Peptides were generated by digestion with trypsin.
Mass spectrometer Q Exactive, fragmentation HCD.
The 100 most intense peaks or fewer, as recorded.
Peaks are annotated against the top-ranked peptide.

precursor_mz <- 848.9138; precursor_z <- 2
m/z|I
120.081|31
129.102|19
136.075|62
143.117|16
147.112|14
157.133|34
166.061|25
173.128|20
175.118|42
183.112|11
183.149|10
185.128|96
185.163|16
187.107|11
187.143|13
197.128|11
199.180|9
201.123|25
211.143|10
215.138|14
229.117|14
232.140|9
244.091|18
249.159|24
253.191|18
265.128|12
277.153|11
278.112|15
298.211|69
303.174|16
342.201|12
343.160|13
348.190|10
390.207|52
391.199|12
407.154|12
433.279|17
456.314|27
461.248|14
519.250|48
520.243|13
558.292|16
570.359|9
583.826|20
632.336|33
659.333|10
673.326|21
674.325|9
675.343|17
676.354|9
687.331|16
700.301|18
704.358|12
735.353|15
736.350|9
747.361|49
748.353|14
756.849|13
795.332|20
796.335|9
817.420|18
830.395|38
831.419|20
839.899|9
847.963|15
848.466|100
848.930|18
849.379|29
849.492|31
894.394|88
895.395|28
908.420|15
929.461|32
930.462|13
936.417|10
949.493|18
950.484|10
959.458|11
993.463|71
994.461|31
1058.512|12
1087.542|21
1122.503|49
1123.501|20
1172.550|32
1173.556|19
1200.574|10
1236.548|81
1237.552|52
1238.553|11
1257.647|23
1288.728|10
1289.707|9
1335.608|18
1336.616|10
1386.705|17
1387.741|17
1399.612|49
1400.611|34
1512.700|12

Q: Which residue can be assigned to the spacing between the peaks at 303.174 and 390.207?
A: The separation is 87.033, consistent with serine (S) at residue mass 87.032.

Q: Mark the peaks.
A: 175.118 is y1 | 303.174 is y2 | 390.207 is y3 | 519.250 is y4 | 632.336 is y5 | 747.361 is y6 | 894.394 is y7 | 993.463 is y8 | 1122.503 is y9 | 1236.548 is y10 | 1399.612 is y11 | 700.301 is y11(2+) | 1512.700 is y12 | 756.849 is y12(2+) | 185.128 is b2 | 298.211 is b3 | 704.358 is b6 | 830.395 is y7-CH4SO | 929.461 is y8-CH4SO | 1058.512 is y9-CH4SO | 1172.550 is y10-CH4SO | 1335.608 is y11-CH4SO | 558.292 is b5-NH3 | 687.331 is b6-NH3 | 157.133 is a2 | 839.899 is parent-H2O(2+) | 201.123 is int. EV-CO | 229.117 is int. EV | 244.091 is int. NE | 249.159 is int. LY-CO | 277.153 is int. LY | 278.112 is int. YN | 343.160 is int. NEV | 348.190 is int. ALY | 391.199 is int. LYN | 407.154 is int. YNE | 136.075 is Imm-Y | 895.395 is y7 M+1 | 930.462 is y8-CH4SO M+1 | 994.461 is y8 M+1 | 1123.501 is y9 M+1 | 1173.556 is y10-CH4SO M+1 | 1237.552 is y10 M+1 | 1238.553 is y10 M+2 | 1336.616 is y11-CH4SO M+1 | 1400.611 is y11 M+1

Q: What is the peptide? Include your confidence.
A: LALYNEVM(+15.99)DLESQR (high)

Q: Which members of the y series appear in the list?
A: y1, y2, y3, y4, y5, y6, y7, y8, y9, y10, y11 and y12.

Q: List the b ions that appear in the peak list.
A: b2, b3 and b6.